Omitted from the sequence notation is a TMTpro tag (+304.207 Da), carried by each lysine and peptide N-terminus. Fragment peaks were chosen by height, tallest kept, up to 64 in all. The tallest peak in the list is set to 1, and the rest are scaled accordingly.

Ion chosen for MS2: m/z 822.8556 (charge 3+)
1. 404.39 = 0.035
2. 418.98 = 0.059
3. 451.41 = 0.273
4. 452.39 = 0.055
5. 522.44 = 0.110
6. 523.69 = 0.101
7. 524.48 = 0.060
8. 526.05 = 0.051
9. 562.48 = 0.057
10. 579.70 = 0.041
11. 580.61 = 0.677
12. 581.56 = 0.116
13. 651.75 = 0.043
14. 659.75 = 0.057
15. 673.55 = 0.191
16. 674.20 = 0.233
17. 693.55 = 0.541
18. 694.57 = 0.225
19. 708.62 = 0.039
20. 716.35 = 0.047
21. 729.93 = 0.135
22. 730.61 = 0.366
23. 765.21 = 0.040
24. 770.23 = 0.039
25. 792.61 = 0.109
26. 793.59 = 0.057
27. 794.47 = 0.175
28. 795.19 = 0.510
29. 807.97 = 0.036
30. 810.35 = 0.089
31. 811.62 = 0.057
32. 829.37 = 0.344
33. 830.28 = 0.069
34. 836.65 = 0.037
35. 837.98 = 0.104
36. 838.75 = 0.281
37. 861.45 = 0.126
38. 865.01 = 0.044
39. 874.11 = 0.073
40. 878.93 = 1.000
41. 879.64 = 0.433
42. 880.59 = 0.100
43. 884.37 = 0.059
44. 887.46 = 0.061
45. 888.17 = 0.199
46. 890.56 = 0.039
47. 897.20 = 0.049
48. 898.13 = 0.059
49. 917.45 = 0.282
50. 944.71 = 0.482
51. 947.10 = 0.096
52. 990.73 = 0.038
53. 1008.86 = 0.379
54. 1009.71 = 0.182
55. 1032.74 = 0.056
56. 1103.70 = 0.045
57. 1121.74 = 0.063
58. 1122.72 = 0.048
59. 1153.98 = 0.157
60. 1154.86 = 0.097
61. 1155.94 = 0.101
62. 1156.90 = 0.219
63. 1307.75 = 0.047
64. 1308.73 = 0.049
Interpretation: VKPLIWIESVIEK (confidence 0.99)
Modified residues: only the fixed ones
Theoretical neutral mass: 2465.5443 Da
Precursor error: +0.3 ppm
Matched intensity: 51%
Backbone bonds with an ion: 9 of 12
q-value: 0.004
Neutral mass: 2465.545 Da
Residues the ladder does not order: P3-I5, I11-E12
Assigned peaks:
| m/z | ion |
|---|---|
| 404.39 | b1 |
| 418.98 | b2++ |
| 451.41 | y1 |
| 452.39 | y1 iso1 |
| 562.48 | y2-H2O |
| 580.61 | b5++ or y2 |
| 673.55 | b6++ |
| 693.55 | y3 |
| 694.57 | y3 iso1 |
| 729.93 | b7++ |
| 792.61 | y4 |
| 793.59 | y4 iso1 |
| 794.47 | b8++ |
| 829.37 | b9-H2O++ |
| 836.65 | b2 |
| 837.98 | b9++ |
| 878.93 | b10-H2O++ |
| 879.64 | y5 |
| 880.59 | y5 iso1 |
| 1008.86 | b12++ |
| 1121.74 | y7 |
| 1122.72 | y7 iso1 |
| 1307.75 | y8 |

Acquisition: Sample origin: Homo sapiens. Experimental condition: strain: HEK293T; material: cultured cells; extract: AHA-labelled newly synthesized proteins, streptavidin enrichment. Proteolysis was carried out with trypsin. Fragmentation was carried out by CID, with Orbitrap Fusion Lumos as the instrument. Low-resolution MS/MS; allow 0.5 m/z on fragment masses.